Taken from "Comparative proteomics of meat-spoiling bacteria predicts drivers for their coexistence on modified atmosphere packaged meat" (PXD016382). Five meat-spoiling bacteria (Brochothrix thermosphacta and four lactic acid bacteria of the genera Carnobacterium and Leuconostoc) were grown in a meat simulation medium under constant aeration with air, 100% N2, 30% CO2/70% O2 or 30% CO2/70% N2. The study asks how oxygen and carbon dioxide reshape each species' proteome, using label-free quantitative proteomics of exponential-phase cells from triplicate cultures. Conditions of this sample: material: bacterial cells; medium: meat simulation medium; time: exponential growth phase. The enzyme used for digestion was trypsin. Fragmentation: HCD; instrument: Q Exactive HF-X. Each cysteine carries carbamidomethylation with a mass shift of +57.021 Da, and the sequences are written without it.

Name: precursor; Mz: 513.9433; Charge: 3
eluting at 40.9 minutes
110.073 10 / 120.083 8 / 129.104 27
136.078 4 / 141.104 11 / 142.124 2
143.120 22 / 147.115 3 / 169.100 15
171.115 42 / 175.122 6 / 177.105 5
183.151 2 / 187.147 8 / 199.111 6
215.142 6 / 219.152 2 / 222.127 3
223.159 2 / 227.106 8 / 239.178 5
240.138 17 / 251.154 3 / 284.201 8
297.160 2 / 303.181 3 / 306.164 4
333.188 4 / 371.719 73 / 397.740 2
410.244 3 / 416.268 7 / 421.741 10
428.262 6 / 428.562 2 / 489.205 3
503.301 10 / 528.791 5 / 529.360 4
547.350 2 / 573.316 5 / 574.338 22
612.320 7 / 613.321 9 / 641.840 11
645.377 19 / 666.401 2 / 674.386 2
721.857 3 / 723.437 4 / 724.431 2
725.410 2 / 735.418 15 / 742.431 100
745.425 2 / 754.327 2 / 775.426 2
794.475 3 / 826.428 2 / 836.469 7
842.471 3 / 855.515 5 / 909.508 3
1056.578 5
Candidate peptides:
  EKPEFDAGHILGAR (near certain)
Chemical formula: C68H106N20O21
Calculated mass: 1538.7841 Da
Error: +15.5 ppm
Intensity explained: 16%
Cleavages seen: 8 of 13
Order taken from the database: E1-K2, P3-E4, G8-I10, G12-A13
Fragment ions: b2-18 240.138, b3-18(2+) 169.100, y12(2+) 641.840, H immonium 110.073, F immonium 120.083, y4 416.268, y1 175.122, y10 1056.578, y10(2+) 528.791, y7 723.437, y9 909.508, y3 303.181, y8 794.475, y8(2+) 397.740